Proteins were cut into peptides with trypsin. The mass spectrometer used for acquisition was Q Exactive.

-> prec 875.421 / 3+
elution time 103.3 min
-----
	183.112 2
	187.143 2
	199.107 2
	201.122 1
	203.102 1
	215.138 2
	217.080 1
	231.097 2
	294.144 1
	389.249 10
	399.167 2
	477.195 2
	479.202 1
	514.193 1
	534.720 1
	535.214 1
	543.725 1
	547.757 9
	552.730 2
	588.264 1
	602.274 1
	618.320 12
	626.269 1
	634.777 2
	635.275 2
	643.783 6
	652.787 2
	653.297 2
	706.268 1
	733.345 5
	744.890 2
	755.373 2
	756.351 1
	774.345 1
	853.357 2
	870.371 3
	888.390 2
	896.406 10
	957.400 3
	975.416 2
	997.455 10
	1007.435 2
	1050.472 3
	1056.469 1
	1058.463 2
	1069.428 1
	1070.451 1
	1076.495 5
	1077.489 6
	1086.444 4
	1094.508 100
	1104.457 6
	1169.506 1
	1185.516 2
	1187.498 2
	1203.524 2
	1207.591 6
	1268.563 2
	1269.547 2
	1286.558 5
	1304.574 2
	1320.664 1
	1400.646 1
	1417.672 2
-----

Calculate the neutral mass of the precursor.
Evaluating 3 × (m/z − 1.00728) gives 2623.241 Da.

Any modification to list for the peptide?
None.

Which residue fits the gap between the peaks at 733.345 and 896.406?
That is a gap of 163.061, so it matches tyrosine (Y) (residue mass 163.063).

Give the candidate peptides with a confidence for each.
ETWDNKNSEVTLIPTYDNDTLR (99%)

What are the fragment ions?
1094.508 y9, 618.320 y5, 389.249 y3, 896.406 y7, 997.455 y8, 547.757 y9(2+), 1207.591 y10, 643.783 b11-H2O(2+), 1104.457 b9, 1077.489 y9-NH3, 1076.495 y9-H2O, 1286.558 b11-H2O, 733.345 y6, 1086.444 b9-H2O, 870.371 b7-H2O, 957.400 b8-H2O, 1304.574 b11, 888.390 b7, 1203.524 b10, 477.195 int PTYD, 652.787 b11(2+), 975.416 b8, 199.107 int PT, 1417.672 b12, 187.143 int TL-CO, 399.167 b3-H2O, 183.112 int VT-H2O, 215.138 int TL, 231.097 b2, 552.730 b9(2+), 1185.516 b10-H2O, 543.725 b9-H2O(2+), 479.202 b8-H2O(2+), 602.274 b10(2+), 1320.664 y11, 203.102 a2, 217.080 int SE, 774.345 b6, 514.193 b4-H2O, 201.122 int VT, 706.268 int PTYDND

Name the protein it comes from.
Microtubule-associated protein futsch,Electromotor neuron-associated protein 2 (MEDL_48354, A0A8S3TQ29), residues 1350 to 1371.

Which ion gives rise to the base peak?
m/z 1094.508 is assigned as y9, that is, the last 9 residues (PTYDNDTLR), charge 1+.

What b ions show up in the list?
b2, b6, b7, b8, b9, b10, b11 and b12.

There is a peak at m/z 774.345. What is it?
Peak m/z 774.345 -> b6: the first 6 residues (ETWDNK), charge 1+.